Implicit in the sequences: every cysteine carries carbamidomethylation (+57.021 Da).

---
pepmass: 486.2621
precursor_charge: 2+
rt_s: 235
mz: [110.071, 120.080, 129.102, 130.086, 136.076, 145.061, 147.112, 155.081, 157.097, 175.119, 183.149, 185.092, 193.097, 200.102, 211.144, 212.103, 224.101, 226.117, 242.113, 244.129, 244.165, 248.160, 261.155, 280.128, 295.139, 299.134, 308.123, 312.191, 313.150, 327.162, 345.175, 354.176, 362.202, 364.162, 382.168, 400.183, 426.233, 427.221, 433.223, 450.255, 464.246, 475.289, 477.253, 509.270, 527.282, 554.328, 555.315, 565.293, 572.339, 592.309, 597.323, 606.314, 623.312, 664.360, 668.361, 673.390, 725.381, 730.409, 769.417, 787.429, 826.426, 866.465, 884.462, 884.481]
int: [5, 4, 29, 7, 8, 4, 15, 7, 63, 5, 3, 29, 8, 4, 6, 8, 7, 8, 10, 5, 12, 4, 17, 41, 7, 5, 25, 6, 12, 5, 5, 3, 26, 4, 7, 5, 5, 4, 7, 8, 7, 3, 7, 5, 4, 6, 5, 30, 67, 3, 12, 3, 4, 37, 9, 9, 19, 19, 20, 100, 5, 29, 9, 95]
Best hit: SPGGTPLTNK, almost certain, 99%
PTMs: none; Monoisotopic mass: 970.5084 Da; Explained intensity: 68%; Cleavages seen: 9 of 9; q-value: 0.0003; Neutral mass: 970.510 Da; Order not fixed by the main ion series: none
Peak assignments:
mz,ion
129.102,y1-H2O
130.086,y1-NH3
147.112,y1
155.081,PG internal
157.097,a2
183.149,PL-CO internal
185.092,b2
211.144,PL internal
212.103,PGG internal
224.101,b3-H2O
242.113,b3
244.129,y2-NH3
261.155,y2
299.134,b4
312.191,TPL internal
313.150,PGGT internal
345.175,y3-NH3
362.202,y3
382.168,b5-H2O
400.183,b5
426.233,PLTN internal
475.289,y4
477.253,p-H2O^2+
554.328,y5-H2O
555.315,y5-NH3
572.339,y5
592.309,b7-H2O
673.390,y6
730.409,y7
769.417,y8-H2O
787.429,y8
866.465,y9-H2O
884.481,y9

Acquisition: The proteins underwent trypsin digestion. Spectra from Orbitrap Fusion Lumos.